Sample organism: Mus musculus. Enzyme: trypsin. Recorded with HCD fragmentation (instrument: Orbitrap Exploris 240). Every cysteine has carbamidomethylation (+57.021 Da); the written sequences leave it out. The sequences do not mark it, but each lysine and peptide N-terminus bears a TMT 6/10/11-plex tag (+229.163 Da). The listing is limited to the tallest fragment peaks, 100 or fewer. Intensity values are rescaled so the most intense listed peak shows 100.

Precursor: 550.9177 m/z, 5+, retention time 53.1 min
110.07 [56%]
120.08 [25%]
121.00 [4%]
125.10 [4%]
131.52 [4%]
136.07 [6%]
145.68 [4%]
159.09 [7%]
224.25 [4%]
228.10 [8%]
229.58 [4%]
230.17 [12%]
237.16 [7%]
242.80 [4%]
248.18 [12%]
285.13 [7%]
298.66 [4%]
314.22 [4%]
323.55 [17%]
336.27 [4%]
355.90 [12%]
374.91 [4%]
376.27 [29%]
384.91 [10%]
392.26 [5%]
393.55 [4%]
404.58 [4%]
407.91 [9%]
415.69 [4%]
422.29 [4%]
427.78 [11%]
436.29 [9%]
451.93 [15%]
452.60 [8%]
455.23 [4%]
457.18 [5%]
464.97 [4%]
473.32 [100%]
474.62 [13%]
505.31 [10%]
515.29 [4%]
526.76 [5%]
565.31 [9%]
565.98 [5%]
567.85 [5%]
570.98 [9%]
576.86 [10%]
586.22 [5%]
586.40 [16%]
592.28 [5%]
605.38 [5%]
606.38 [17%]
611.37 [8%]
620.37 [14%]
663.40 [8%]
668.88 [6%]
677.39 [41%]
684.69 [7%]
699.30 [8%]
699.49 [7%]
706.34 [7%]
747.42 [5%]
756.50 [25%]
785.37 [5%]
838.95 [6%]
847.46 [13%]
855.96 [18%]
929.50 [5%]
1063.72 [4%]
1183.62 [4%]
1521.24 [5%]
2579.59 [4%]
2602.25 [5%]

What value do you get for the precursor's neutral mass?
Take the m/z, subtract 1.00728, multiply what remains by 5, and you get 2749.552 Da.

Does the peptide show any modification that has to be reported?
No reportable modification.

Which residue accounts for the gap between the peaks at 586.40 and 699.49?
The step is 113.09; leucine or isoleucine (L/I) has residue mass 113.08 and matches it.

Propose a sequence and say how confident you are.
1. KRGAPPSSNIEDFHGLLPK: 99%

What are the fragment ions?
110.07 imm(H)
120.08 imm(F)
230.17 intact tag
237.16 y2²⁺
285.13 internal-FH
323.55 b5³⁺
355.90 b6³⁺
376.27 y1
384.91 b7³⁺
392.26 b3-NH3²⁺
427.78 b4-NH3²⁺
436.29 b4²⁺
451.93 b9³⁺
455.23 internal-FHGL
457.18 internal-DFHG
473.32 y2
567.85 b7-H2O²⁺
570.98 b12³⁺
576.86 b7²⁺
586.40 y3
611.37 b8-H2O²⁺
620.37 b8²⁺
668.88 b9-NH3²⁺
677.39 b9²⁺
684.69 b15³⁺
699.49 y4
756.50 y5
847.46 b12-NH3²⁺
855.96 b12²⁺
929.50 b13²⁺

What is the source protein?
Matrin-3 (Matr3, Q8K310), residues 269 to 287 (other genes whose proteins hold it: 1).

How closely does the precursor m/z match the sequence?
Since the calculated m/z is 550.9242, the error works out to -11.9 ppm.

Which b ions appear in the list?
b4, b5, b6, b7, b8, b9, b12, b13 and b15.